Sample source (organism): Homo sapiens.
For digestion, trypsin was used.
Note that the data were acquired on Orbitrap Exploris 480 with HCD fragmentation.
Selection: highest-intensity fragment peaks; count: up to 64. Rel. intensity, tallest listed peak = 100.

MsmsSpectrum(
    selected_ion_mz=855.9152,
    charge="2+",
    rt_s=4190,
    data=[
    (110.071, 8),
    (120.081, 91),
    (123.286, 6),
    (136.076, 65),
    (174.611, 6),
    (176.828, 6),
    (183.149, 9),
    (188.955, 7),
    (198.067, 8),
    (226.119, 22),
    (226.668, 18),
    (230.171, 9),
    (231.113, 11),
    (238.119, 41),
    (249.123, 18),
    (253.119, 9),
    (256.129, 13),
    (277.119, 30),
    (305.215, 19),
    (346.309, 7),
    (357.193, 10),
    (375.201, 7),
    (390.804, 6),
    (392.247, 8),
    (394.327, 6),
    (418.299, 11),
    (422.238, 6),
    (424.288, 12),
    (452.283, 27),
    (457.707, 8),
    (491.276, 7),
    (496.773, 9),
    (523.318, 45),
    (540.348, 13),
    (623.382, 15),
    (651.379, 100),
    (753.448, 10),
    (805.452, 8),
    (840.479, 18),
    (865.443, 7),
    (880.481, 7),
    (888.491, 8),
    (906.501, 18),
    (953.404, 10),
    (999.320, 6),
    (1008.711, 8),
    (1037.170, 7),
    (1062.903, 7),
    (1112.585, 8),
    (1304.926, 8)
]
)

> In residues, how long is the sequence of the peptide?
The peptide has 12 residues.

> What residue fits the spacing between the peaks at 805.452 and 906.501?
Peak-to-peak difference 101.049; matches threonine (T), residue mass 101.048.

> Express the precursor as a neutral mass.
First m/z − 1.00728, then × 2: 1709.816 Da.

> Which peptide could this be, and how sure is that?
[TMTpro]-FAQPGTFEFEYA
Certainty: 0.99
Alternatives: nothing close

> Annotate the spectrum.
120.081 immonium F
136.076 immonium Y
226.119 int(QP)
231.113 int(TF-H2O)
238.119 int(PGT-H2O)
249.123 int(TF)
253.119 y2
256.129 int(PGT)
277.119 int(FE)
305.215 tag ion
424.288 a1
452.283 b1
523.318 b2
623.382 a3
651.379 b3
805.452 b5
888.491 b6-H2O
906.501 b6

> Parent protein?
Paraspeckle component 1 (PSPC1, Q8WXF1), residues 265 to 276.